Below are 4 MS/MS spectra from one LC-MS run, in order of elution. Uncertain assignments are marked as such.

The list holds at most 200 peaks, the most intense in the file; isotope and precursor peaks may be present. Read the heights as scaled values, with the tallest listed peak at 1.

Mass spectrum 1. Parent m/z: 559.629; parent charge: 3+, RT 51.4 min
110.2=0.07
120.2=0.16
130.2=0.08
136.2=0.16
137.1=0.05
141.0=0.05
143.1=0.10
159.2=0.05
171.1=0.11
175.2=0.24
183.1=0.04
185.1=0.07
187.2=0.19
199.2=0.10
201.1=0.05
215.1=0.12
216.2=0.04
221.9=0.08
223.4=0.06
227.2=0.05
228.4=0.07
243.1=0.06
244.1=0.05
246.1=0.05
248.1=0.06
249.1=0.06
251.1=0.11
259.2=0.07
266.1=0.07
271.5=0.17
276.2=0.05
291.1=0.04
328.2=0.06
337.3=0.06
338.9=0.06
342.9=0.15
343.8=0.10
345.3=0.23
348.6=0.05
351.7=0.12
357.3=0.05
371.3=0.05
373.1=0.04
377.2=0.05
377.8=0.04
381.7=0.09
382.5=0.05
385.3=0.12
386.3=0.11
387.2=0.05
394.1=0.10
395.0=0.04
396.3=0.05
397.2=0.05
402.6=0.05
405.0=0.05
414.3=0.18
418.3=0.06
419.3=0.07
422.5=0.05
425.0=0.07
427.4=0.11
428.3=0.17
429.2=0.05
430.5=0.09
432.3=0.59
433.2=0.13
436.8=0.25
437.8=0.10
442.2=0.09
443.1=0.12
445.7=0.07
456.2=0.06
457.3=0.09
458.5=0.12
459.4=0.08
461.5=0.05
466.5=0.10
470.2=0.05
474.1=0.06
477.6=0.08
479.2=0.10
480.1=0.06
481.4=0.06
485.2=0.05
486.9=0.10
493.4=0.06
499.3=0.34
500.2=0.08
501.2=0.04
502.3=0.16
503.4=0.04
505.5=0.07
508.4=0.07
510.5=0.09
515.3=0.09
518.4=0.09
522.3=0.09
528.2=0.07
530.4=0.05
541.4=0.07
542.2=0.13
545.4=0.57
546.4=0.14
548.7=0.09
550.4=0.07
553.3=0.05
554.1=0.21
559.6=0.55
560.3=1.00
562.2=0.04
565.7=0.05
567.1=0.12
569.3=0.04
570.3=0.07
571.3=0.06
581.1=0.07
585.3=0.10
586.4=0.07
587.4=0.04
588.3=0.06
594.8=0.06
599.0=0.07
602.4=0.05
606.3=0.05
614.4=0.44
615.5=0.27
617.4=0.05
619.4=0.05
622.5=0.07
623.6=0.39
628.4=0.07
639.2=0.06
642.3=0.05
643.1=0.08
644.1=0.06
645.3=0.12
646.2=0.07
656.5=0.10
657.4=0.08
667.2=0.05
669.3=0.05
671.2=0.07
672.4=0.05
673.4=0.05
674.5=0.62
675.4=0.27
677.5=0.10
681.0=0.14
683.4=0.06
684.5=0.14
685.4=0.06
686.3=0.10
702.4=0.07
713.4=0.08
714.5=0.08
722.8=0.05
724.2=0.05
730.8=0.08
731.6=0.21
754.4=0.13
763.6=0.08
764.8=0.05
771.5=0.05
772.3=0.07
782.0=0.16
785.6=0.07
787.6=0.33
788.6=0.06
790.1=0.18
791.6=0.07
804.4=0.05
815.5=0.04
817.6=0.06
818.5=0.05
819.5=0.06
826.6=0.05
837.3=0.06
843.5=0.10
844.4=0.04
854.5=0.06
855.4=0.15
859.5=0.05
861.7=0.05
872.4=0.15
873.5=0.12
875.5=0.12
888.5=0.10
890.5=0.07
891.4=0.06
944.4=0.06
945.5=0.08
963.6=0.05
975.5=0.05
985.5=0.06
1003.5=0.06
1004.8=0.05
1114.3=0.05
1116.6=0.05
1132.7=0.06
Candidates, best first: {"QHHALN(deam)STLEISGLR": "95%"}
Theoretical neutral mass: 1675.8642 Da
Fragment annotation:
mz,ion
110.2,H immonium
175.2,y1
266.1,b2
345.3,y3
414.3,y4-H2O
432.3,y4
433.2,y4 13C
436.8,b8-H2O²⁺
445.7,b8²⁺
457.3,b4-NH3
502.3,b9²⁺
545.4,y5
546.4,y5 13C
569.3,b5-H2O
570.3,b5-NH3
587.4,b5
602.4,y11²⁺
614.4,b11-H2O²⁺
623.6,b11²⁺
674.5,y6
675.4,y6 13C
702.4,b6
787.6,y7
788.6,y7 13C
888.5,y8
890.5,b8
975.5,y9
1003.5,b9
1132.7,b10

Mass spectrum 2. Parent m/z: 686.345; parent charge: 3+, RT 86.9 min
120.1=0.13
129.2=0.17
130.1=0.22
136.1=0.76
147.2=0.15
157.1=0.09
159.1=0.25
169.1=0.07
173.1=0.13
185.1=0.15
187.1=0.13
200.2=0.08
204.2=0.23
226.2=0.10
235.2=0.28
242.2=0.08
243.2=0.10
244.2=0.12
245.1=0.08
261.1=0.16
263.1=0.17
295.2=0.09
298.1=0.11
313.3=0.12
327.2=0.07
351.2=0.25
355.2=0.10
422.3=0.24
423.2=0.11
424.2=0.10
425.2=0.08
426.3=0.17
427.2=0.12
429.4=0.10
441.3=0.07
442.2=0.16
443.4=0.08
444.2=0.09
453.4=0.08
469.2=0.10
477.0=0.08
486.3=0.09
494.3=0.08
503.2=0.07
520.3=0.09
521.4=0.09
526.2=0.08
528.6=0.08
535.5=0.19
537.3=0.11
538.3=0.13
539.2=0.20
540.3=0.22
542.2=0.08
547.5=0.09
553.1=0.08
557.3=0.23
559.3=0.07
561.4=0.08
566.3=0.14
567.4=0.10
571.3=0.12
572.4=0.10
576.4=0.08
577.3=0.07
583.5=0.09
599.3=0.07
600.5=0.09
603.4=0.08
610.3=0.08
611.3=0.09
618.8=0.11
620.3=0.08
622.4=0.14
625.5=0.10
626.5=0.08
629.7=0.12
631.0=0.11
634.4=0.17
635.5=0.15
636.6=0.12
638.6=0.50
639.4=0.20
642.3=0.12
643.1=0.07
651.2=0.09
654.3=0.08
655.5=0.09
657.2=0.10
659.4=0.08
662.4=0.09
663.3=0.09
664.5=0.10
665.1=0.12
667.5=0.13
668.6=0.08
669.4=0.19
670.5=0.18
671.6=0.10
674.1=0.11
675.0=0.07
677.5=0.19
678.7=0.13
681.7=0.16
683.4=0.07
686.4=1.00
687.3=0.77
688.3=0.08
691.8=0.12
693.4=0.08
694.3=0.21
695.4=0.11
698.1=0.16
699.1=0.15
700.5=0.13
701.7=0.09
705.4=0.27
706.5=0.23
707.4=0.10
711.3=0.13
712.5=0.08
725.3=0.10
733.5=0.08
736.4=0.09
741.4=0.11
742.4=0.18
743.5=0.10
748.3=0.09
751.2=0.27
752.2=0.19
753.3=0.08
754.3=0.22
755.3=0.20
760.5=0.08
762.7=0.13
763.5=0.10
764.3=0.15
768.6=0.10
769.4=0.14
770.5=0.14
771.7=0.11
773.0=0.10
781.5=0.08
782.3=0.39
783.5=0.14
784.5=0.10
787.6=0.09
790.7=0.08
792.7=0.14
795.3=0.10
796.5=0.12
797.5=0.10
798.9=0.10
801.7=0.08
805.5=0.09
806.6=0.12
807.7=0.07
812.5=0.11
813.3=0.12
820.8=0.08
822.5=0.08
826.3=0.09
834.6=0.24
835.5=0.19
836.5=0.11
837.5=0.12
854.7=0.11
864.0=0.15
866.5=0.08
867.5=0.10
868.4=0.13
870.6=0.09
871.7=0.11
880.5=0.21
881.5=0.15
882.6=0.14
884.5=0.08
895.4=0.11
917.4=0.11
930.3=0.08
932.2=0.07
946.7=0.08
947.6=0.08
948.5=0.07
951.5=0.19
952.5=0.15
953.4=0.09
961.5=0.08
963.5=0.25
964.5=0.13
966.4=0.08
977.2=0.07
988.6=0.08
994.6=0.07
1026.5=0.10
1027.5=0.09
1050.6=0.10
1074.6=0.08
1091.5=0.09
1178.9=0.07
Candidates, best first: {"QAN(deam)ELPGAPSQEEAVIAFGK": "85%", "Q(deam)ANELPGAPSQEEAVIAFGK": "10%"}
Too few site-determining ions to place the modification firmly.
Theoretical neutral mass: 2056.0113 Da
Fragment annotation for the leading candidate:
mz,ion
120.1,F immonium
147.2,y1
200.2,b2
204.2,y2
351.2,y3
422.3,y4
444.2,b4
557.3,b5
634.4,y6
638.6,y12²⁺
654.3,b6
674.1,y13²⁺
705.4,y7
711.3,b7
712.5,b14²⁺
751.2,y15²⁺
782.3,b8
783.5,b8 13C
834.6,y8
963.5,y9
964.5,y9 13C
966.4,b10

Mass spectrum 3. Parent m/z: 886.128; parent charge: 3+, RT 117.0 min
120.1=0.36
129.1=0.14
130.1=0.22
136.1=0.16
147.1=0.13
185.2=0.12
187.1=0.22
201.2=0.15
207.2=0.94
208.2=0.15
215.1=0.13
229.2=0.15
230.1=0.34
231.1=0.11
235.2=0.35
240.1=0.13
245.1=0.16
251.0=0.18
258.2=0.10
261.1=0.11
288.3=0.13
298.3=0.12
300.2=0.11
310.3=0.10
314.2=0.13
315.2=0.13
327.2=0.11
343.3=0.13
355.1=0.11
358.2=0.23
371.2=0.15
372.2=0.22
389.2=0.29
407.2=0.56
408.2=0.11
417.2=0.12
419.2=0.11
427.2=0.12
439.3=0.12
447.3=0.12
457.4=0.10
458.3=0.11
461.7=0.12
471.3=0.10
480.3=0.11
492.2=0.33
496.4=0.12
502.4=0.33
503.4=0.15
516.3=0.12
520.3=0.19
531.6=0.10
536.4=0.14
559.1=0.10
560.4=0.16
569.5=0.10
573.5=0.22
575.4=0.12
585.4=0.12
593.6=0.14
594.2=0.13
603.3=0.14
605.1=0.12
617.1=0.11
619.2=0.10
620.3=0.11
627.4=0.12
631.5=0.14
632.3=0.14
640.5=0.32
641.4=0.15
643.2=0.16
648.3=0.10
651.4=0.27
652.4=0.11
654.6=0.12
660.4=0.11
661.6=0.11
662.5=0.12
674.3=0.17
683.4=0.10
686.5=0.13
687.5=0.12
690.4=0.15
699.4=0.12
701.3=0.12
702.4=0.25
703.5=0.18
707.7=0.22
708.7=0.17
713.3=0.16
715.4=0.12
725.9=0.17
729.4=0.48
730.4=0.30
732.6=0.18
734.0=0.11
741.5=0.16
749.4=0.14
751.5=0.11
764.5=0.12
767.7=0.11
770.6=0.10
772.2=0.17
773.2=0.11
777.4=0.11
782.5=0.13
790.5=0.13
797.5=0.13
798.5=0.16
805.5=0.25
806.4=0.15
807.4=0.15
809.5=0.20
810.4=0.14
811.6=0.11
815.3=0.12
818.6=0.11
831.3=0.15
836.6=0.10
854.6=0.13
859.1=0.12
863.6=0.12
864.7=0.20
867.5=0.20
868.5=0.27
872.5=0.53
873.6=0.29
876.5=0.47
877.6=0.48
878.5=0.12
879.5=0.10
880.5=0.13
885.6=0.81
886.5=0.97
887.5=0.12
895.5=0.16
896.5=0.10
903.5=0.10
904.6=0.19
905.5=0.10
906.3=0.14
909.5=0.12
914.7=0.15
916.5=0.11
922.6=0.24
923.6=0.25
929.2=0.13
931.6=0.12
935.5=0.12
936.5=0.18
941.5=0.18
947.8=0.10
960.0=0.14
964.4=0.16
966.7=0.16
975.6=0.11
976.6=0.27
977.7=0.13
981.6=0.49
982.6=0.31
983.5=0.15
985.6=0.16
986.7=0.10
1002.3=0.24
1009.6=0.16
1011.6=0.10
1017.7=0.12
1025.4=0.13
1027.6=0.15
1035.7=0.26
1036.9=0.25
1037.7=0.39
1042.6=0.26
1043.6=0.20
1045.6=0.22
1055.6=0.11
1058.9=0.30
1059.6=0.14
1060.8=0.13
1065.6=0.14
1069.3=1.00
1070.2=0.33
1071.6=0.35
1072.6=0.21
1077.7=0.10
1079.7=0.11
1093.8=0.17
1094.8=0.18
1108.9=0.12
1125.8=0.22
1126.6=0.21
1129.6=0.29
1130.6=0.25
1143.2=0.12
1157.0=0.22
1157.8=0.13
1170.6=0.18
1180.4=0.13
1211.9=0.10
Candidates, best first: {"SFGDIPLVHGM(ox)PFISGIGIEALQNK": "80%", "SFGDIPLVH(ox)GMPFISGIGIEALQNK": "5%"}
Too few site-determining ions to place the modification firmly.
Fragment annotation for the leading candidate:
mz,ion
120.1,F immonium
147.1,y1
207.2,a2
235.2,b2
261.1,y2
389.2,y3
407.2,b4
408.2,b4 13C
502.4,y4
503.4,y4 13C
520.3,b5
573.5,y5
702.4,y6
764.5,b14²⁺
836.6,b16²⁺
872.5,y8
873.6,y8 13C
914.7,y17²⁺
985.6,y9
986.7,y9 13C
1042.6,y10
1043.6,y10 13C
1069.3,y20²⁺
1125.8,y21²⁺ or b22-H2O²⁺
1129.6,y11
1130.6,y11 13C
1170.6,b11
1211.9,y23²⁺

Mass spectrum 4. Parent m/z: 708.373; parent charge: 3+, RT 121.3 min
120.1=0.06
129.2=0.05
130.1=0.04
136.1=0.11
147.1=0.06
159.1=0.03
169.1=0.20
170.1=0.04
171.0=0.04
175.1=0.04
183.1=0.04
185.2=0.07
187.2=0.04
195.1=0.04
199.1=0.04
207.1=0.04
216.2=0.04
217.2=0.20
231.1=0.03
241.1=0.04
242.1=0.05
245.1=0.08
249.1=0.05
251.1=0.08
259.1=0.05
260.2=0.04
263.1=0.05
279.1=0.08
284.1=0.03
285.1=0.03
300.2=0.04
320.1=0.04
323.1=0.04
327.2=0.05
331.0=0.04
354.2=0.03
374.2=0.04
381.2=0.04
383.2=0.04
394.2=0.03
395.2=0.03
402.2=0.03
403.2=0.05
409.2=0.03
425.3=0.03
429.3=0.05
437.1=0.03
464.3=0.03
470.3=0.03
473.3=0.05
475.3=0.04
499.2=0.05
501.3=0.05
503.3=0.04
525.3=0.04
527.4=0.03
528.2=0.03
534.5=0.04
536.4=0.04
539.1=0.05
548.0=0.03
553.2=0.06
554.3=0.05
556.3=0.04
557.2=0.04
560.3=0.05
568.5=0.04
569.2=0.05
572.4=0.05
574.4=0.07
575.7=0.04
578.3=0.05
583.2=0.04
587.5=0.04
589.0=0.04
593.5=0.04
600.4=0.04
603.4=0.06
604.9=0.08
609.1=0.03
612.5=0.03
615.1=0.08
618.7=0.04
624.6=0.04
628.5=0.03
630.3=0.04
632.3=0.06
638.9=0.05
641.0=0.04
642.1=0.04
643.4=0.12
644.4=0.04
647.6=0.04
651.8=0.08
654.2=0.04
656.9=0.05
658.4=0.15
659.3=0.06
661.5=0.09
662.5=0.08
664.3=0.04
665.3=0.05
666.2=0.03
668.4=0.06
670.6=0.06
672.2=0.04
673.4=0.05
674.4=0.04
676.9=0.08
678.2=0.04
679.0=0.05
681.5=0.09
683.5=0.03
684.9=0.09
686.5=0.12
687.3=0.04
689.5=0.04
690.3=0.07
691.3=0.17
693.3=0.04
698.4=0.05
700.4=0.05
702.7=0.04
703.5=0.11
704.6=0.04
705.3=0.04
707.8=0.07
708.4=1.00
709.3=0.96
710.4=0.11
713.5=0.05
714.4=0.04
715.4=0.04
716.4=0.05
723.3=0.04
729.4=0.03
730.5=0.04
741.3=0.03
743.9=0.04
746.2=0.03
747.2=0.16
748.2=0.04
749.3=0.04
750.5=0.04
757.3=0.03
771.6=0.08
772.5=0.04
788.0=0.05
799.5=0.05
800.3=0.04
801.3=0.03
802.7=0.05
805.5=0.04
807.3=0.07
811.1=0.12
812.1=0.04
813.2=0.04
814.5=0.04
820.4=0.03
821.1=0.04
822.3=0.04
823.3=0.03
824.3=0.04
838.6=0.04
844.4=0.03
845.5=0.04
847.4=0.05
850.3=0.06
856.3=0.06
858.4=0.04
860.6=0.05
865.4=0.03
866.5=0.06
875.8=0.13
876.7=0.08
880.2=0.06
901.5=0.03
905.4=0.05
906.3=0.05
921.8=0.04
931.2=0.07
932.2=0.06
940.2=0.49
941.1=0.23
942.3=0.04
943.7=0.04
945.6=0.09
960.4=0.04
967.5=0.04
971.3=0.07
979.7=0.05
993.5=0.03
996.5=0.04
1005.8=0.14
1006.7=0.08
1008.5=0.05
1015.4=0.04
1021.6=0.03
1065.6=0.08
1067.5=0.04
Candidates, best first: unidentified

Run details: The proteins had been digested by trypsin. Run on Orbitrap Fusion, fragmented with HCD. Expect fragment mass errors of up to 0.5 m/z.